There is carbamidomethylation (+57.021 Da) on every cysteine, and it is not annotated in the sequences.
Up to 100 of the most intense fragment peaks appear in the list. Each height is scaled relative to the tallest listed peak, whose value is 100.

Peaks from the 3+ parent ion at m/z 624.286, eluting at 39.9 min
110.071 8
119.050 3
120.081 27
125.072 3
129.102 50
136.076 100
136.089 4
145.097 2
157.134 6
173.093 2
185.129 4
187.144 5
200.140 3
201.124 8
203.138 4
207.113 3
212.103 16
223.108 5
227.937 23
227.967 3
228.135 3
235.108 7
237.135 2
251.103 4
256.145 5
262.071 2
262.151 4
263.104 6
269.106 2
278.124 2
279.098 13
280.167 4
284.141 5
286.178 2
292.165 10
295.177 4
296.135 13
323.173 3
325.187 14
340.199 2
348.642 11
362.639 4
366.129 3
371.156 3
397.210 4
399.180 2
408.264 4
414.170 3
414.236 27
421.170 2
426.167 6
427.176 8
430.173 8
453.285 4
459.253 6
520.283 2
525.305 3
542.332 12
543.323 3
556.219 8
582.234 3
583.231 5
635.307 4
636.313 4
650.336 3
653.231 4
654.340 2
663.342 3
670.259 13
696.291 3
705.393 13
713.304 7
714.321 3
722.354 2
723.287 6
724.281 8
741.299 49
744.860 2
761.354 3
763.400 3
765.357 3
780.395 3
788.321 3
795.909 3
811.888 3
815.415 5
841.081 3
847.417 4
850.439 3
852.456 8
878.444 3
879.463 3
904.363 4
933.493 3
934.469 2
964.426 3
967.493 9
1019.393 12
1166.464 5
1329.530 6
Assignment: GTHMENAYDFYKPNLA 0.99
Modifications: none | Calculated monoisotopic mass: 1869.8356 Da | Intensity explained: 64% | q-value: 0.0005 | Measured neutral mass: 1869.836 Da
Matched peaks: 110.07 [H immonium], 120.08 [F immonium], 136.08 [Y immonium], 185.13 [y2-H2O], 200.14 [int NL-CO], 203.14 [y2], 207.11 [int AY-CO], 212.10 [int PN], 228.14 [int NL], 235.11 [int AY], 251.10 [int YD-CO], 263.10 [int DF], 269.11 [int HM], 278.12 [b3-H2O], 279.10 [int YD], 292.17 [int YK], 296.14 [b3], 325.19 [int PNL], 340.20 [int KPN], 362.64 [b7-NH3 2+], 371.16 [b7 2+], 397.21 [y4-NH3], 399.18 [a4], 414.24 [y4], 426.17 [int YDF], 427.18 [b4], 453.29 [int KPNL], 525.31 [y5-NH3], 542.33 [y5], 556.22 [b5], 653.23 [b6-NH3], 670.26 [b6], 705.39 [y6], 713.30 [a7], 714.32 [y12-NH3 2+], 723.29 [b7-H2O], 724.28 [b7-NH3], 741.30 [b7], 852.46 [y7], 904.36 [b8], 967.49 [y8], 1019.39 [b9], 1166.46 [b10], 1329.53 [b11]

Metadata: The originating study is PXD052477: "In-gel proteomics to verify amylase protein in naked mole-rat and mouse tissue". The study covers Mus musculus and Heterocephalus glaber. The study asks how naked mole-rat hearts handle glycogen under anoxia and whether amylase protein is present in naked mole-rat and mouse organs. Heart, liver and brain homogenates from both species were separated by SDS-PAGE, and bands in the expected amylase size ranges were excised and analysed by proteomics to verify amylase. The sample: extract: in-gel tryptic digest. Protease used: trypsin. These are HCD spectra acquired on Orbitrap Exploris 480.